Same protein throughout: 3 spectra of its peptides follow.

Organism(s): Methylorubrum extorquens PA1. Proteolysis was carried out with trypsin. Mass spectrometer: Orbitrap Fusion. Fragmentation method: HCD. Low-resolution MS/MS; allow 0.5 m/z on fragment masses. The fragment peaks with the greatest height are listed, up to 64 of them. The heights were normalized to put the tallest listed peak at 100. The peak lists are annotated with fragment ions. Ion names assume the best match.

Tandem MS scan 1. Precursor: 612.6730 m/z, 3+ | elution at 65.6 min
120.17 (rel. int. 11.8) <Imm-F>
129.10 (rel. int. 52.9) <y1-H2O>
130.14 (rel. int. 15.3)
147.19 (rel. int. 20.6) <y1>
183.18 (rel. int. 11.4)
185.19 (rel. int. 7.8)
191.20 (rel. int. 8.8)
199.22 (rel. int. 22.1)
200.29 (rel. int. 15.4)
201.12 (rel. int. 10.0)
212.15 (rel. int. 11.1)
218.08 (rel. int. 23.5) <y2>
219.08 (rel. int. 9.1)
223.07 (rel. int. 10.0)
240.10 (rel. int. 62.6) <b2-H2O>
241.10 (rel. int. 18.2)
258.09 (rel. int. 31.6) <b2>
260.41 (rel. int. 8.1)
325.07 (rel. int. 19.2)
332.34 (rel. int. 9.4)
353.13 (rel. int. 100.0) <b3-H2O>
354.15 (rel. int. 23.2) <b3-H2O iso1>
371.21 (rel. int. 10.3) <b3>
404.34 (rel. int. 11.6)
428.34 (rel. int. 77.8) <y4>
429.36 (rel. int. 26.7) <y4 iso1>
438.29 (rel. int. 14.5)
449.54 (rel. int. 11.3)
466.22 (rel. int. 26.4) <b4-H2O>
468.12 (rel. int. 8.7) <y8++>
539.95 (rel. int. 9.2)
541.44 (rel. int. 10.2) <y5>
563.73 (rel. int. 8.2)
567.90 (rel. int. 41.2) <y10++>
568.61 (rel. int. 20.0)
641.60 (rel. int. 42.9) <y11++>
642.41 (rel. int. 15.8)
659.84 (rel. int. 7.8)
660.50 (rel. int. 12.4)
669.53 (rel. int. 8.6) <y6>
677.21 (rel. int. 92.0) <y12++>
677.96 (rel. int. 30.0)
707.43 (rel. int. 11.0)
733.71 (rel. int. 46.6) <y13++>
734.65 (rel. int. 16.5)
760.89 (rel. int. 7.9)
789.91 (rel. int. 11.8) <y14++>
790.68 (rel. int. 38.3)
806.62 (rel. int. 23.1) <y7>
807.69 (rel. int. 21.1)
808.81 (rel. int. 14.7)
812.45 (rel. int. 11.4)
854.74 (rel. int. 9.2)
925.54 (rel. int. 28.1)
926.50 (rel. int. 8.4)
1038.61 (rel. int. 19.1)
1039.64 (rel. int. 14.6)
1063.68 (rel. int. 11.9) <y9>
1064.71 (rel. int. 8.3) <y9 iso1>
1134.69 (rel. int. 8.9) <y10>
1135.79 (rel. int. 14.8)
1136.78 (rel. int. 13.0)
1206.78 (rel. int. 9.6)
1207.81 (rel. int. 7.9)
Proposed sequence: EQLIAFAEQHQIPIAK (99%)

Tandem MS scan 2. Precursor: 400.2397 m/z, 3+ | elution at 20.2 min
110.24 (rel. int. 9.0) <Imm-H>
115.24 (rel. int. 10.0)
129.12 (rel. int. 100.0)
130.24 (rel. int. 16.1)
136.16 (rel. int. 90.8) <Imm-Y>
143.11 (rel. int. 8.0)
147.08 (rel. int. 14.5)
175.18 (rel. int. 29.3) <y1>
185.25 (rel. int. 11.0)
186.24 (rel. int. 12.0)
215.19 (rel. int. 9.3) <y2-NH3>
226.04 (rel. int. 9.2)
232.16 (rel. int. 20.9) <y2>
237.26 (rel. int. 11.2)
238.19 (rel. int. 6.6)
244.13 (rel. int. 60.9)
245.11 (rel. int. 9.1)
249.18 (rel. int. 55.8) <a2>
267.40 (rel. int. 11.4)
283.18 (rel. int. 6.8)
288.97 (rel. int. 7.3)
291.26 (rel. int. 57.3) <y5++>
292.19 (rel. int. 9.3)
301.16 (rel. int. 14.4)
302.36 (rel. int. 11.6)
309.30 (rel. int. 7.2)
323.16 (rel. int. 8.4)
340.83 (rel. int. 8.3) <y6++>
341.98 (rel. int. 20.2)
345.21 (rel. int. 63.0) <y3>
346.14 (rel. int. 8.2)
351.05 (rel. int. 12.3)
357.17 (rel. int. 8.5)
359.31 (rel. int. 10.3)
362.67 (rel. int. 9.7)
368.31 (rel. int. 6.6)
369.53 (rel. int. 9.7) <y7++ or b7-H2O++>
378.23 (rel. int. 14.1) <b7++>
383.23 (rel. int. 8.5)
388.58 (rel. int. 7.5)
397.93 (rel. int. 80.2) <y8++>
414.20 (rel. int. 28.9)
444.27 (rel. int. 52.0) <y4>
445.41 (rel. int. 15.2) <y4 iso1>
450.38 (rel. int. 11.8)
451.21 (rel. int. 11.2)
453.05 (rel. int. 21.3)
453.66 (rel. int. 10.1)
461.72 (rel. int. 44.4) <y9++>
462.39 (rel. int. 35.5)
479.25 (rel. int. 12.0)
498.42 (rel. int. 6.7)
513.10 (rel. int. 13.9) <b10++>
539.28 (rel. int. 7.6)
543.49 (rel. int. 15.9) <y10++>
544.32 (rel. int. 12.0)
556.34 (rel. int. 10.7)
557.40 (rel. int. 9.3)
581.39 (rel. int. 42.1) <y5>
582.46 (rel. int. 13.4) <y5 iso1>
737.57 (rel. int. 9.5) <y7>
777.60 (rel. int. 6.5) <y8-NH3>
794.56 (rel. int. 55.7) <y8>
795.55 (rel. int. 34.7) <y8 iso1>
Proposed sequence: LYKGGVHVIGR (99%)

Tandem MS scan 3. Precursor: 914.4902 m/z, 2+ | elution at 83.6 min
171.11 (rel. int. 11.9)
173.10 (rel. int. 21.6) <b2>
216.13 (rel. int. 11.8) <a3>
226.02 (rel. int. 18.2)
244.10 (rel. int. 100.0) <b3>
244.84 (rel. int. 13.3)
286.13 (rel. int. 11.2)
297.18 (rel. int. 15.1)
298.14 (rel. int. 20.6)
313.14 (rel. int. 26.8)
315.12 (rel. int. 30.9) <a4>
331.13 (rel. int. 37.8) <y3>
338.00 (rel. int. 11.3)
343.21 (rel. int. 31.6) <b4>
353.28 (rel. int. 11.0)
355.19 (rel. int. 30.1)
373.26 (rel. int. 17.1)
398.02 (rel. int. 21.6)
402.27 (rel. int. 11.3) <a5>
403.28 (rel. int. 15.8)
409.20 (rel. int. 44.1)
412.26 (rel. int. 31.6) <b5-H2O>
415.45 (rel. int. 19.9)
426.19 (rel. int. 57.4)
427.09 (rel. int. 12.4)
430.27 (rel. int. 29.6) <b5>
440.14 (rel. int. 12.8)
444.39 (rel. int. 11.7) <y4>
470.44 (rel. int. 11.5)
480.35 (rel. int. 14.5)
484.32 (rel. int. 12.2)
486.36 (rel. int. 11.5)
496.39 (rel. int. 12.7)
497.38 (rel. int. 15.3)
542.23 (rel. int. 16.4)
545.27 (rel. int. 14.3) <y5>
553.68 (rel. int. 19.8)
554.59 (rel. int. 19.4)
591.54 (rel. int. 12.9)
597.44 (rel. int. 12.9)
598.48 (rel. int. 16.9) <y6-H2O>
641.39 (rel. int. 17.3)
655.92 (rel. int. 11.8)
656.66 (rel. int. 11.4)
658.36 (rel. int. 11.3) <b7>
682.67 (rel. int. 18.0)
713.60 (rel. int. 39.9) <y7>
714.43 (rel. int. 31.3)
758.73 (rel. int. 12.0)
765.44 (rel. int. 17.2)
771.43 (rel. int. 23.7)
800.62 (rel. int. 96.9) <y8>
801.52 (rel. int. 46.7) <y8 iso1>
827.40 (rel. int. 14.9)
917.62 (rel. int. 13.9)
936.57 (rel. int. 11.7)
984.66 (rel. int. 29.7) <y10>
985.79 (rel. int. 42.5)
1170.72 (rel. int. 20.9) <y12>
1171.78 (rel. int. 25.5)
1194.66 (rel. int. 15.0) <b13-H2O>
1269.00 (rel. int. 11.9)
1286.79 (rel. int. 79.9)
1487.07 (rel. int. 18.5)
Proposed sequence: GDAVSIDGEALSPATLLAK (99%)

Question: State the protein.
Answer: Argininosuccinate synthase (argG, A0A1S1P3R3).

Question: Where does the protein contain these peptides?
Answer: EQLIAFAEQHQIPIAK (163-178), GDAVSIDGEALSPATLLAK (237-255), LYKGGVHVIGR (355-365).

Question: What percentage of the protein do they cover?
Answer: Coverage 11% (46/413 residues).